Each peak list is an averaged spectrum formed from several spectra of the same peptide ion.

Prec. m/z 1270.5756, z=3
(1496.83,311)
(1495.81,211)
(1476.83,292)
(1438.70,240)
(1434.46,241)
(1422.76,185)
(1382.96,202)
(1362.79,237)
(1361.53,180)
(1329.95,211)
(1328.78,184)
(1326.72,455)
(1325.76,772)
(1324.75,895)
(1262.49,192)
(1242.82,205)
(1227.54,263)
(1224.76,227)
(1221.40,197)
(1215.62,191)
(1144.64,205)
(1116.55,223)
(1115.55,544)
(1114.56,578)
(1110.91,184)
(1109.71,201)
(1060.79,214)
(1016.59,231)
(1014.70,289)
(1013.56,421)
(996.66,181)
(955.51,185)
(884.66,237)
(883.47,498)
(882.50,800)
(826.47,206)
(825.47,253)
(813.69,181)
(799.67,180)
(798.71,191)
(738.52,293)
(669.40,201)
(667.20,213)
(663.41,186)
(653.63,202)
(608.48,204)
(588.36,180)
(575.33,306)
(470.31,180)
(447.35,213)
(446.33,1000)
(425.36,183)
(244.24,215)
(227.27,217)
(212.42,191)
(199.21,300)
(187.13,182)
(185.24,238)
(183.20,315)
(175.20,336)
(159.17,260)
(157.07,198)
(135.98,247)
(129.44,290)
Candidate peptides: {"SGLSDAEESTTHLFFYIADETGNPITMGSYEPSSR": 0.90}
Modified residues: none | Intensity explained: 45% | Cleavages seen: 13 of 34
Marked peaks:
y1 175.20
y2-H2O 244.24
y4 446.33
y4 iso1 447.35
y5 575.33
b12++ 608.48
y6 or b14++ 738.52
y7 825.47
y8 882.50
y8 iso1 883.47
y9 1013.56
y9 iso1 1014.70
y10 1114.56
b12 1215.62
y11 1227.54
y12 1324.75
y12 iso1 1325.76
b13 1328.78
y13 1438.70
y14 1495.81

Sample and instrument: The material is from Zea mays. Fragmentation by HCD. Fragment m/z values are accurate only to about 0.5.